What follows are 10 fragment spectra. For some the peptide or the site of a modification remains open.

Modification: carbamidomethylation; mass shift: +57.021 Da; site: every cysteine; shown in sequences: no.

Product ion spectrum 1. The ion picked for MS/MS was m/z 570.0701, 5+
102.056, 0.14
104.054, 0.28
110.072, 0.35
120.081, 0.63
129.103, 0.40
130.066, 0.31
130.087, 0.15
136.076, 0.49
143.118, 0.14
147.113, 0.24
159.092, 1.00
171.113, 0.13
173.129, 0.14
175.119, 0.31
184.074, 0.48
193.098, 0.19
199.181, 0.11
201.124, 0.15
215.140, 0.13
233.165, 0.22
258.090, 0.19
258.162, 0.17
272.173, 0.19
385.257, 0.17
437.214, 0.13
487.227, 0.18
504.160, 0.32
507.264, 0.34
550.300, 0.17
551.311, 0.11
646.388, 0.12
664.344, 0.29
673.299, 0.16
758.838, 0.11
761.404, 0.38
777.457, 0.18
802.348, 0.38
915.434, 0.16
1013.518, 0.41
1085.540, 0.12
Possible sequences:
#1 RGEGSWEILGIMPCMDPPRHDTYK with an M+1 precursor (very likely)
Fragment matches: [(147.113, "y(1)"), (1013.518, "y(8)"), (507.264, "y(8)^2"), (758.838, "y(12)^2"), (487.227, "b(5)"), (802.348, "b(7)"), (915.434, "b(8)"), (1085.540, "b(10)"), (129.103, "y(1)-18"), (130.087, "y(1)-17"), (143.118, "int(LG-28)"), (171.113, "int(LG)"), (258.090, "int(PC)"), (504.160, "int(PCMD)"), (102.056, "imm(E)"), (104.054, "imm(M)"), (110.072, "imm(H)"), (136.076, "imm(Y)"), (159.092, "imm(W)")]

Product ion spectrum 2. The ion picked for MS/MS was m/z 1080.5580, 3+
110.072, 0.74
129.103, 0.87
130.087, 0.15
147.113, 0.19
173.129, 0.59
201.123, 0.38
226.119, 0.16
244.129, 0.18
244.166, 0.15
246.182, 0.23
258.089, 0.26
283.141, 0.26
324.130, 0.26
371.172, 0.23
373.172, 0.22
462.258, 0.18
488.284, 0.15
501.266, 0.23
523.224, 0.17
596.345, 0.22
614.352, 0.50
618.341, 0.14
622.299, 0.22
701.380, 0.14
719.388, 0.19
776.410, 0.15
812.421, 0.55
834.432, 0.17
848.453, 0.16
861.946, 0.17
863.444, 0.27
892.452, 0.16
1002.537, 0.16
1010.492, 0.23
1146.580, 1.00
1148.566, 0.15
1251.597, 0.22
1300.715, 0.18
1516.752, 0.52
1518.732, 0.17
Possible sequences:
#1 SLGDKISSTIVAQHADVPCIPWSGTGVSEVK with an M+1 precursor (near certain)
Fragment matches: [(147.113, "y(1)"), (246.182, "y(2)"), (462.258, "y(4)"), (618.341, "y(6)"), (719.388, "y(7)"), (776.410, "y(8)"), (863.444, "y(9)"), (1146.580, "y(11)"), (1516.752, "y(14)"), (201.123, "b(2)"), (373.172, "b(4)"), (501.266, "b(5)"), (614.352, "b(6)"), (701.380, "b(7)"), (1002.537, "b(10)"), (1300.715, "b(13)"), (812.421, "b(16)^2"), (861.946, "b(17)^2"), (129.103, "y(1)-18"), (130.087, "y(1)-17"), (892.452, "y(17)-18^2"), (596.345, "b(6)-18"), (173.129, "a(2)"), (244.129, "int(DK)"), (258.089, "int(PC)"), (324.130, "int(HAD)"), (371.172, "int(PCI)"), (110.072, "imm(H)")]

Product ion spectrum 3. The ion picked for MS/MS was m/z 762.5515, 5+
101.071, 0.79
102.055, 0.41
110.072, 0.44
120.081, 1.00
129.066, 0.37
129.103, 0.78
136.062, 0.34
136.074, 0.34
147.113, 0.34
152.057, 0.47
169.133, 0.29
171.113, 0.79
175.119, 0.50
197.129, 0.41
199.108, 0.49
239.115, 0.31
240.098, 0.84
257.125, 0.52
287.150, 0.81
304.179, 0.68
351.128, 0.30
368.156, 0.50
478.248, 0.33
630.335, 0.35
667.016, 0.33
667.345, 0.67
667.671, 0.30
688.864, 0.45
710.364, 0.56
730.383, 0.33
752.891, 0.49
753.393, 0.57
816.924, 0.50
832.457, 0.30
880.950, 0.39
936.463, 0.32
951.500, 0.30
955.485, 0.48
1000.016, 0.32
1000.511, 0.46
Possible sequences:
#1 FRPPT[Phospho]EPDEEQQQQQQQQQQQQQGHEIRPR with an M+2 precursor (long shot)
#2 FRPPT[Phospho]EPDEEQ[Deamidated]QQQQQQQQQQQQGHEIRPR with an M+1 precursor (long shot)
#3 FRPPT[Phospho]EPDEEQQQ[Deamidated]QQQQQQQQQQGHEIRPR with an M+1 precursor (long shot)
#4 FRPPT[Phospho]EPDEEQQQQ[Deamidated]QQQQQQQQQGHEIRPR with an M+1 precursor (long shot)
The 1 Da shift has two readings: isotope or deamidation.
Fragment matches (first sequence): [(175.119, "y(1)"), (688.864, "y(11)^2"), (752.891, "y(12)^2"), (816.924, "y(13)^2"), (880.950, "y(14)^2"), (304.179, "b(2)"), (936.463, "y(15)-17^2"), (1000.016, "y(16)-18^2"), (1000.511, "y(16)-17^2"), (287.150, "b(2)-17"), (710.364, "b(6)-98"), (101.071, "imm(Q)"), (102.055, "imm(E)"), (110.072, "imm(H)"), (120.081, "imm(F)"), (753.393, "y(12)^2 13C")]

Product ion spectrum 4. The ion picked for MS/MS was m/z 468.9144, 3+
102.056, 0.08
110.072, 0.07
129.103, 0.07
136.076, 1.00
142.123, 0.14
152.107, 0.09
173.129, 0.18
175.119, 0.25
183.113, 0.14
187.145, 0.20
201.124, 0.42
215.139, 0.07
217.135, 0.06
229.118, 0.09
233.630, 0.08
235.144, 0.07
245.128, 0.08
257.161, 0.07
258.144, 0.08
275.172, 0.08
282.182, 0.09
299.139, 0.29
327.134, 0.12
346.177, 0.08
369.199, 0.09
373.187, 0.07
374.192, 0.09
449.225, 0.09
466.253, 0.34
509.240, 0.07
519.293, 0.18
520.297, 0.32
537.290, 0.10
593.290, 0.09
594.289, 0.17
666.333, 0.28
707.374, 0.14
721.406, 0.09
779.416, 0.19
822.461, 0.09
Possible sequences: unknown

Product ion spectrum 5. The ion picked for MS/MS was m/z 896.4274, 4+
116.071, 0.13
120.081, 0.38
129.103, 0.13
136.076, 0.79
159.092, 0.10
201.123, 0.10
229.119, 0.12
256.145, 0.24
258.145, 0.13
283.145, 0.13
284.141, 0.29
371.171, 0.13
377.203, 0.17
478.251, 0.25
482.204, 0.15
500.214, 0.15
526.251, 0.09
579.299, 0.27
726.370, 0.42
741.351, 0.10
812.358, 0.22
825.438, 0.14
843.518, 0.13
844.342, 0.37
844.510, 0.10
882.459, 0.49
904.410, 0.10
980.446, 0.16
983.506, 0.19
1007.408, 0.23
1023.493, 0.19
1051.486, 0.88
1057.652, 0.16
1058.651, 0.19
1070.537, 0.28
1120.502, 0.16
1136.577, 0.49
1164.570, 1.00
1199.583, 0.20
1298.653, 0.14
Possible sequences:
#1 FYTERDPAAIPWSETGADYIVESTGVFTTTEK with an M+1 precursor (very likely)
Fragment matches: [(377.203, "y(3)"), (478.251, "y(4)"), (579.299, "y(5)"), (726.370, "y(6)"), (825.438, "y(7)"), (882.459, "y(8)"), (983.506, "y(9)"), (1070.537, "y(10)"), (1199.583, "y(11)"), (1298.653, "y(12)"), (812.358, "b(6)"), (980.446, "b(8)"), (1051.486, "b(9)"), (526.251, "b(9)^2"), (1164.570, "b(10)"), (129.103, "y(1)-18"), (258.145, "y(2)-18"), (283.145, "a(2)"), (1023.493, "a(9)"), (1136.577, "a(10)"), (201.123, "int(VE-28)"), (229.119, "int(VE)"), (256.145, "int(PW-28)"), (284.141, "int(PW)"), (371.171, "int(PWS)"), (500.214, "int(PWSE)"), (120.081, "imm(F)"), (136.076, "imm(Y)"), (159.092, "imm(W)")]

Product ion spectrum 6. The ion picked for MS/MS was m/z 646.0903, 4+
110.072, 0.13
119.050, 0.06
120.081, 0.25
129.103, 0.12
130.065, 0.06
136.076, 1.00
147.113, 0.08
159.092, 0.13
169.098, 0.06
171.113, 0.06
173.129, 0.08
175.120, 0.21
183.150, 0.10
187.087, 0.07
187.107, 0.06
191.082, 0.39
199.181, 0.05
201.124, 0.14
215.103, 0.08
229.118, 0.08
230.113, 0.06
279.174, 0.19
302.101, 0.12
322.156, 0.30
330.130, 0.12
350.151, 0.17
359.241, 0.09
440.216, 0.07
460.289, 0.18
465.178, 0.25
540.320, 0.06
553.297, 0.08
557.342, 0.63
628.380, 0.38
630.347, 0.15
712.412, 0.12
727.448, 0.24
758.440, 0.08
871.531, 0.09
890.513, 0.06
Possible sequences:
#1 YWDIIEEHKVTQFYVAPTALR with an M+2 precursor (near certain)
Fragment matches: [(175.120, "y(1)"), (359.241, "y(3)"), (460.289, "y(4)"), (557.342, "y(5)"), (279.174, "y(5)^2"), (628.380, "y(6)"), (727.448, "y(7)"), (890.513, "y(8)"), (350.151, "b(2)"), (465.178, "b(3)"), (540.320, "y(5)-17"), (322.156, "a(2)"), (169.098, "int(AP)"), (171.113, "int(VA)"), (173.129, "int(VT-28)"), (201.124, "int(VT)"), (229.118, "int(DI)"), (230.113, "int(TQ)"), (110.072, "imm(H)"), (120.081, "imm(F)"), (136.076, "imm(Y)"), (159.092, "imm(W)")]

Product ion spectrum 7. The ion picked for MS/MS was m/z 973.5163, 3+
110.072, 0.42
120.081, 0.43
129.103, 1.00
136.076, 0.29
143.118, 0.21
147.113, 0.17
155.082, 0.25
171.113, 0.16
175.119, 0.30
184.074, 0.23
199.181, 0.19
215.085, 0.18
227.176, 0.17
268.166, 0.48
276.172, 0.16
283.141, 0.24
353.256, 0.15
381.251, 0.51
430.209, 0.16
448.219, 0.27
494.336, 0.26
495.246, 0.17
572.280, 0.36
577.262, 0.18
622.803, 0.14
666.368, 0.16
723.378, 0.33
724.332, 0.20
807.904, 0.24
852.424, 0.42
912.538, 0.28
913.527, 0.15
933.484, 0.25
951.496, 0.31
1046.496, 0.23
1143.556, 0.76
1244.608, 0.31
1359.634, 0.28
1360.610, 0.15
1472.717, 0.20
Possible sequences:
#1 DGKFEFKVPGLLIIDTPGHESFSNLR with an M+2 precursor (near certain)
Fragment matches: [(175.119, "y(1)"), (723.378, "y(6)"), (495.246, "y(8)^2"), (1046.496, "y(9)"), (1143.556, "y(10)"), (572.280, "y(10)^2"), (1244.608, "y(11)"), (622.803, "y(11)^2"), (1359.634, "y(12)"), (1472.717, "y(13)"), (448.219, "b(4)"), (577.262, "b(5)"), (724.332, "b(6)"), (852.424, "b(7)"), (951.496, "b(8)"), (666.368, "b(12)^2"), (283.141, "b(3)-18"), (430.209, "b(4)-18"), (933.484, "b(8)-18"), (143.118, "int(GL-28)"), (155.082, "int(PG)"), (171.113, "int(GL)"), (199.181, "int(LL-28)"), (227.176, "int(LL)"), (268.166, "int(PGL)"), (276.172, "int(KF)"), (381.251, "int(PGLL)"), (494.336, "int(PGLLI)"), (110.072, "imm(H)"), (120.081, "imm(F)")]

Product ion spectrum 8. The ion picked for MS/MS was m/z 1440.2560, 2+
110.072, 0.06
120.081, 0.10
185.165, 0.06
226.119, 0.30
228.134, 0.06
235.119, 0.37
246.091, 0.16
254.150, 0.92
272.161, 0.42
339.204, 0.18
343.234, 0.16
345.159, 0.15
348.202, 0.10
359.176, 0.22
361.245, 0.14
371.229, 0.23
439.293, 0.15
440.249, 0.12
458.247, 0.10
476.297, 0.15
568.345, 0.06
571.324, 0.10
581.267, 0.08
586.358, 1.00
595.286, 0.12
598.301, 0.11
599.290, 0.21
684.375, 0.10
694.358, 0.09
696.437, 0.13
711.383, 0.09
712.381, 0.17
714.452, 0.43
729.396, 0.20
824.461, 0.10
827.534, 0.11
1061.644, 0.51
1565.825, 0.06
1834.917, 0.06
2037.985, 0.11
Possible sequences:
#1 GTIVMNLLSDAAQSETWPHIKPQITK with an M+1 precursor (likely)
#2 GTIVMNLLSDAAQ[Deamidated]SETWPHIKPQITK (long shot)
The 1 Da shift has two readings: isotope or deamidation.
Fragment matches (first sequence): [(361.245, "y(3)"), (586.358, "y(5)"), (714.452, "y(6)"), (827.534, "y(7)"), (1061.644, "y(9)"), (272.161, "b(3)"), (371.229, "b(4)"), (729.396, "b(7)"), (343.234, "y(3)-18"), (568.345, "y(5)-18"), (696.437, "y(6)-18"), (254.150, "b(3)-18"), (598.301, "b(6)-18"), (599.290, "b(6)-17"), (711.383, "b(7)-18"), (226.119, "int(PQ)"), (228.134, "int(NL)"), (235.119, "int(PH)"), (246.091, "int(MN)"), (339.204, "int(PQI)"), (345.159, "int(VMN)"), (348.202, "int(PHI)"), (359.176, "int(MNL)"), (440.249, "int(PQIT)"), (458.247, "int(IVMN)"), (476.297, "int(PHIK)"), (110.072, "imm(H)"), (712.381, "b(7)-18 13C")]

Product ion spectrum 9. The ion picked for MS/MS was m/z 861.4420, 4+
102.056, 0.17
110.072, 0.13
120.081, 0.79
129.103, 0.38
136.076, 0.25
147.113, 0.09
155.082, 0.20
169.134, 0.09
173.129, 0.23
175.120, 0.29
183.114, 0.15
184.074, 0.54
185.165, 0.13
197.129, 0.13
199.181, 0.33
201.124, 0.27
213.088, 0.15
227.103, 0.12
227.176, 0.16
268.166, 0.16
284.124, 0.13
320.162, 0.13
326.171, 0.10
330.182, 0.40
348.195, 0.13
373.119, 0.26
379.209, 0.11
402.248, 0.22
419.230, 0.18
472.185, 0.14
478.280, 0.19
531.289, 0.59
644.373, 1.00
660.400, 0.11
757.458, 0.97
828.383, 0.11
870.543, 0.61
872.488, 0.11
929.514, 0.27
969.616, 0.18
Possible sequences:
#1 VTFAPDCVGPEVEEIVNKADNGEVILLENLR with an M+3 precursor (toss-up)
#2 VTFAPDCVGPEVEEIVNKADN[Deamidated]GEVILLENLR with an M+2 precursor (long shot)
#3 VTFAPDCVGPEVEEIVN[Deamidated]KADNGEVILLENLR with an M+2 precursor (long shot)
The 1 Da shift has two readings: isotope or deamidation.
Fragment matches (first sequence): [(175.120, "y(1)"), (402.248, "y(3)"), (531.289, "y(4)"), (644.373, "y(5)"), (757.458, "y(6)"), (870.543, "y(7)"), (969.616, "y(8)"), (201.124, "b(2)"), (348.195, "b(3)"), (419.230, "b(4)"), (183.114, "b(2)-18"), (330.182, "b(3)-18"), (173.129, "a(2)"), (155.082, "int(GP)"), (199.181, "int(IL-28)"), (213.088, "int(PD)"), (227.103, "int(PE)"), (227.176, "int(IL)"), (284.124, "int(APD)"), (320.162, "int(TFA)"), (326.171, "int(PEV)"), (373.119, "int(PDC)"), (472.185, "int(PDCV)"), (102.056, "imm(E)"), (120.081, "imm(F)")]

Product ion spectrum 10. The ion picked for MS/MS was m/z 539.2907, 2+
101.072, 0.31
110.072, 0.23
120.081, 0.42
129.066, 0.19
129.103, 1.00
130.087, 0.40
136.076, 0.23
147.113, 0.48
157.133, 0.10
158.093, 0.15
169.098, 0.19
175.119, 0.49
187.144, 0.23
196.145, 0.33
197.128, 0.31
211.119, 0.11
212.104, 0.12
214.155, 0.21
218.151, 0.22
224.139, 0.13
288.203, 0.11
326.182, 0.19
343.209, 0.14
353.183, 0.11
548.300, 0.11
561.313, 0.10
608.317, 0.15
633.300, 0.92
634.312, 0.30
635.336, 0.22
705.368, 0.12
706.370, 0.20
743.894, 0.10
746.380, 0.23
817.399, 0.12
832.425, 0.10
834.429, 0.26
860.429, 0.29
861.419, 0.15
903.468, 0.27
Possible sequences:
#1 ARFE[Methyl]DLNAK (toss-up)
#2 ARFED[Methyl]LNAK (long shot)
The peaks do not settle the modification site.
Fragment matches (first sequence): [(147.113, "y(1)"), (218.151, "y(2)"), (633.300, "b(5)"), (746.380, "b(6)"), (860.429, "b(7)"), (129.103, "y(1)-18"), (130.087, "y(1)-17"), (832.425, "y(7)-18"), (211.119, "b(2)-17"), (120.081, "imm(F)")]

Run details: The origin of the sample is Neurospora crassa. The protease here was trypsin. The instrument was Q Exactive.